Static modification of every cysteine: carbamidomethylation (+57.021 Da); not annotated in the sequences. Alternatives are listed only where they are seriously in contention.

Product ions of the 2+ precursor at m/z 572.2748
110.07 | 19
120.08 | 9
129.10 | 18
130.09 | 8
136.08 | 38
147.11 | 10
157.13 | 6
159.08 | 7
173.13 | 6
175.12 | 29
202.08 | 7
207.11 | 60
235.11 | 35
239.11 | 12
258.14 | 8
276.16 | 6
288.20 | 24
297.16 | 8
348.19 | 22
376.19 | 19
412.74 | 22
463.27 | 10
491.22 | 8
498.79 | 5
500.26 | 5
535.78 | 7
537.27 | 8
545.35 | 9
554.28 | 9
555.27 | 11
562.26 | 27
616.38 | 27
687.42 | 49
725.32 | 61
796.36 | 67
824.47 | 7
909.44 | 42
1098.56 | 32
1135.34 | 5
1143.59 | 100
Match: AYLAYADNSR
Confidence: secure, 99%
PTMs: none | Precursor error: -0.5 ppm | Matched intensity: 48% | Cleavages seen: 7 of 9 | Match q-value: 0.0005 | Precursor neutral mass: 1142.535 Da | Residues the ladder does not order: A1-Y2, N8-S9
Fragment matches:
110.07 | 19 <unassigned>
120.08 | 9 <unassigned>
129.10 | 18 <unassigned>
130.09 | 8 <unassigned>
136.08 | 38 <immonium Y>
147.11 | 10 <unassigned>
157.13 | 6 <unassigned>
159.08 | 7 <unassigned>
173.13 | 6 <unassigned>
175.12 | 29 <y1>
202.08 | 7 <internal NS>
207.11 | 60 <a2>
235.11 | 35 <b2>
239.11 | 12 <unassigned>
258.14 | 8 <unassigned>
276.16 | 6 <unassigned>
288.20 | 24 <unassigned>
297.16 | 8 <unassigned>
348.19 | 22 <b3>
376.19 | 19 <y3>
412.74 | 22 <unassigned>
463.27 | 10 <unassigned>
491.22 | 8 <y4>
498.79 | 5 <unassigned>
500.26 | 5 <unassigned>
535.78 | 7 <unassigned>
537.27 | 8 <unassigned>
545.35 | 9 <unassigned>
554.28 | 9 <unassigned>
555.27 | 11 <unassigned>
562.26 | 27 <y5>
616.38 | 27 <unassigned>
687.42 | 49 <unassigned>
725.32 | 61 <y6>
796.36 | 67 <y7>
824.47 | 7 <unassigned>
909.44 | 42 <y8>
1098.56 | 32 <unassigned>
1135.34 | 5 <unassigned>
1143.59 | 100 <unassigned>

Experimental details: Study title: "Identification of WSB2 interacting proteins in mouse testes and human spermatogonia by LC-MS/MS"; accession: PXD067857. Organisms in this study: Homo sapiens and Mus musculus. Sample details: material: testis lysate; treatment: control IgG pull-down. Proteolytic enzyme: trypsin. Recorded on Orbitrap Fusion Lumos. Peaks come from MaxQuant's processed lists, in which most multiply charged fragments are given as 1+.